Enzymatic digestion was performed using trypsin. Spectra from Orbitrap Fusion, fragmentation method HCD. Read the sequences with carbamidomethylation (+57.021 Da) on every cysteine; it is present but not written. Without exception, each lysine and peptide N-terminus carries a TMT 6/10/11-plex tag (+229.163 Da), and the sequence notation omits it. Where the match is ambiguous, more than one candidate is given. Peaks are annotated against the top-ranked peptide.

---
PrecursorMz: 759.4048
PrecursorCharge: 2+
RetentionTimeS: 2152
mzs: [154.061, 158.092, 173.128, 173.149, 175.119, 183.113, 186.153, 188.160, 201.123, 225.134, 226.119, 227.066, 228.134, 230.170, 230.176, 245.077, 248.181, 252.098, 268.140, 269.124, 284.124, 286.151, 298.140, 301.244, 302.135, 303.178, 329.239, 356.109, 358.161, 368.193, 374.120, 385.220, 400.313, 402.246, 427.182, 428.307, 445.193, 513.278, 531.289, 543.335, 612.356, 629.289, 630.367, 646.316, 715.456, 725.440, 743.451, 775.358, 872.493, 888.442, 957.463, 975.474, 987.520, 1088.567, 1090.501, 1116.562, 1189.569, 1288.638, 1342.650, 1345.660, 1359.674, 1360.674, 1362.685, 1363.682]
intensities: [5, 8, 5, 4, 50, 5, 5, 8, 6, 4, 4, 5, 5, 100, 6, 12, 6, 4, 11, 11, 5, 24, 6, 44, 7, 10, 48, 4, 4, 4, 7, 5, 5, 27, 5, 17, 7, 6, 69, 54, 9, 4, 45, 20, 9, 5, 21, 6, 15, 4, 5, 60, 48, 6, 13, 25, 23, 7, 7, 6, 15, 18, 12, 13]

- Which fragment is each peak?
  y1-17 at 158.09, internal SI-28 at 173.13, y1 at 175.12, internal SI-18 at 183.11, internal SI at 201.12, internal ED-18 at 227.07, internal VQ at 228.13, whole tag at 230.17, internal ED at 245.08, internal VDS-18 at 284.12, y2-17 at 286.15, a1 at 301.24, internal VDS at 302.14, y2 at 303.18, b1 at 329.24, internal EDE-18 at 356.11, internal IED at 358.16, internal EDE at 374.12, y3-17 at 385.22, a2 at 400.31, y3 at 402.25, b2 at 428.31, internal DSIE at 445.19, y4-18 at 513.28, y4 at 531.29, b3 at 543.34, b4-18 at 612.36, y5-17 at 629.29, b4 at 630.37, y5 at 646.32, a5 at 715.46, b5-18 at 725.44, b5 at 743.45, y6 at 775.36, b6 at 872.49, y7 at 888.44, y8-18 at 957.46, y8 at 975.47, b7 at 987.52, a8 at 1088.57, y9 at 1090.50, b8 at 1116.56, y10 at 1189.57

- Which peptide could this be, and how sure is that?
  VVDSIEDEVQR, 99%

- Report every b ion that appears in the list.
  b1, b2, b3, b4, b5, b6, b7 and b8.